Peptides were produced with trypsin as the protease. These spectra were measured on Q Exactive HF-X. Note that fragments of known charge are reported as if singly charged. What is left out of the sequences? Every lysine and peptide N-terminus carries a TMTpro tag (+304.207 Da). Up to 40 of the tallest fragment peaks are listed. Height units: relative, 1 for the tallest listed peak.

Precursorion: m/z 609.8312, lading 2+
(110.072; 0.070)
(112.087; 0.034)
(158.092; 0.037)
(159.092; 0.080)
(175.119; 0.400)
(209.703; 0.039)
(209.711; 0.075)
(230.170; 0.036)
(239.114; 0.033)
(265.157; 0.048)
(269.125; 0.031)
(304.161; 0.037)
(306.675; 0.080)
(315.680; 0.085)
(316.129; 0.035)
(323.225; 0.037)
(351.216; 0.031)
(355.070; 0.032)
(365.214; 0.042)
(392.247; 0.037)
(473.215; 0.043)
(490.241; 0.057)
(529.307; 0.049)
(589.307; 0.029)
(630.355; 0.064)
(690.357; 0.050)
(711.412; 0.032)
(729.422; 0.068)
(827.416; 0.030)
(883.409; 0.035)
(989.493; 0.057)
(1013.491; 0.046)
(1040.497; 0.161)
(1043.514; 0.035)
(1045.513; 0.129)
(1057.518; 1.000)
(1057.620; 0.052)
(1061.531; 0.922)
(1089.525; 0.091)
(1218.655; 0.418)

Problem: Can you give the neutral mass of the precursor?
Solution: Neutral mass: 1217.648 Da; formula: (m/z − 1.00728) × 2.

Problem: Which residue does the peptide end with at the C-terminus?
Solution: Arginine (R)

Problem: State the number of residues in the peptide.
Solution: Residues: 7.

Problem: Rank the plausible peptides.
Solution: SHTVWER
Reliability: 0.99

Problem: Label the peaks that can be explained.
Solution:
110.072 → imm H
112.087 → imm R-NH3
158.092 → y1-NH3
159.092 → imm W
175.119 → y1
304.161 → y2
365.214 → b4²⁺
392.247 → b1
473.215 → y3-NH3
490.241 → y3
529.307 → b2
589.307 → y4
630.355 → b3
690.357 → y5
711.412 → b4-H2O
729.422 → b4
827.416 → y6
1218.655 → parent